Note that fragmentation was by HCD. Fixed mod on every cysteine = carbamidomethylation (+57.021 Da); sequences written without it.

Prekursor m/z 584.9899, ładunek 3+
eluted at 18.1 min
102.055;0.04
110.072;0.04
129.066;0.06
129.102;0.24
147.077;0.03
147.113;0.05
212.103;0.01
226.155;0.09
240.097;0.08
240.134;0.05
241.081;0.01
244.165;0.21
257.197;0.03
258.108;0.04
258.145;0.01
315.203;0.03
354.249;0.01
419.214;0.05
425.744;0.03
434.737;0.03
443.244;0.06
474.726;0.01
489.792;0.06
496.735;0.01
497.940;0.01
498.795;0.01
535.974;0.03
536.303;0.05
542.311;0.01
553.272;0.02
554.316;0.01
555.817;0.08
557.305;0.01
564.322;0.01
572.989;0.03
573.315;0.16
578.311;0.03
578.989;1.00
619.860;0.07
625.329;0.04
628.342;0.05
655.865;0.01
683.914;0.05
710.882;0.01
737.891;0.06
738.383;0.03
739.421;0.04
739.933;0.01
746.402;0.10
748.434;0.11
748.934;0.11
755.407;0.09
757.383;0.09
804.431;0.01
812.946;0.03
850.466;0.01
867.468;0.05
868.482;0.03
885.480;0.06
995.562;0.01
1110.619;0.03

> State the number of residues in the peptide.
15 residues in total.

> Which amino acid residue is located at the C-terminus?
Lysine, symbol K.

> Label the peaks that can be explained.
y1 +K = 147.113, y2 +P = 244.165, y3 +A = 315.203, y5 +NQ = 557.305, y6 +A = 628.342, y7 +E = 757.383, y8 +K = 885.480, y8++ = 443.244, y10 +PK = 1110.619, y10++ = 555.817, y11++ +K = 619.860, y12++ +K = 683.914, y13++ +E = 748.434, b2 +EQ = 258.108, b7 = 868.482, b8++ +K = 498.795, b13++ = 755.407, y1-H2O = 129.102, y2-H2O = 226.155, y8-H2O = 867.468, y9-H2O = 995.562, y13-H2O++ = 739.421, b2-H2O = 240.097, b2-NH3 = 241.081, b5-H2O = 625.329, b7-H2O++ = 425.744, b8-H2O++ = 489.792, b9-H2O++ = 554.316, b12-H2O++ = 710.882, b13-H2O++ = 746.402, a1 = 102.055, precursor-H2O+++ = 578.989, internal EK-H2O = 240.134, internal KK = 257.197, internal EK = 258.145, internal KKP = 354.249, y13++ 13C = 748.934

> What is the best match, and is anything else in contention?
EQEKKPKKEANQAPK
Estimated probability: 99%
Also possible: -

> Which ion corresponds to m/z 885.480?
The peak at m/z 885.480 belongs to y8, i.e. the last 8 residues (KEANQAPK), charge 1+.